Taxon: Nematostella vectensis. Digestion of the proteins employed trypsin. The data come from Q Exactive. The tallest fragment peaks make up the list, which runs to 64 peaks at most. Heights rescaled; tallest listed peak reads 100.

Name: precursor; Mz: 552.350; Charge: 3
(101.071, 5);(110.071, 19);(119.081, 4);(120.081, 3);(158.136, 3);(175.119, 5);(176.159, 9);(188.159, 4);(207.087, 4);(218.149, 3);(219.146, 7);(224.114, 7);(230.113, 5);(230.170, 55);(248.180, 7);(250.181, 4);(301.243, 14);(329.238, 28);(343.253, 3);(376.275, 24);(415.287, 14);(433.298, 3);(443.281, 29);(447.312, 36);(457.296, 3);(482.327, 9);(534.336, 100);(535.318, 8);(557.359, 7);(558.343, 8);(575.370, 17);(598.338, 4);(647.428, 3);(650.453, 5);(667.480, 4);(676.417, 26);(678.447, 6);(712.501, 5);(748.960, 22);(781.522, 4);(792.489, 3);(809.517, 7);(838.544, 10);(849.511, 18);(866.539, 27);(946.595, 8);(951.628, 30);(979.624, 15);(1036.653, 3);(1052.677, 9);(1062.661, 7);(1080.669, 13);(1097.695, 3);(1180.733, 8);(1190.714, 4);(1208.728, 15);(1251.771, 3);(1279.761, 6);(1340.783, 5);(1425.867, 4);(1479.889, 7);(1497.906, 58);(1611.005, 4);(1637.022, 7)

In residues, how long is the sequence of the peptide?
Its length is 11 residues.

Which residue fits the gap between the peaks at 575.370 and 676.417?
The residue matching the gap of 101.047 is threonine (T), residue mass 101.048.

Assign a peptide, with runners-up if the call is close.
[TMT6plex]-IRPVNGITQAK[TMT6plex] [very strong]

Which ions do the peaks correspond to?
y1 (376.275), y2 (447.312), y3 (575.370), y4 (676.417), b1 (343.253), b2^2+ (250.181), b5 (809.517), b6 (866.539), b7 (979.624), b8 (1080.669), b9 (1208.728), b10 (1279.761), y3-H2O (557.359), y3-NH3 (558.343), b2-NH3 (482.327), b4-NH3 (678.447), b5-NH3 (792.489), b6-NH3 (849.511), b8-H2O (1062.661), b9-H2O (1190.714), a5 (781.522), a6 (838.544), a7 (951.628), a8 (1052.677), a9 (1180.733), a10 (1251.771), Imm-Q (101.071), whole tag (230.170)

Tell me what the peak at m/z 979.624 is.
m/z 979.624 corresponds to b7, i.e. the first 7 residues (IRPVNGI), charge 1+.

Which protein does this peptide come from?
Ars2/serrate-like protein (NEMVEDRAFT_v1g239938, A7RQB5), residues 783 to 793.

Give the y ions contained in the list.
y1, y2, y3 and y4.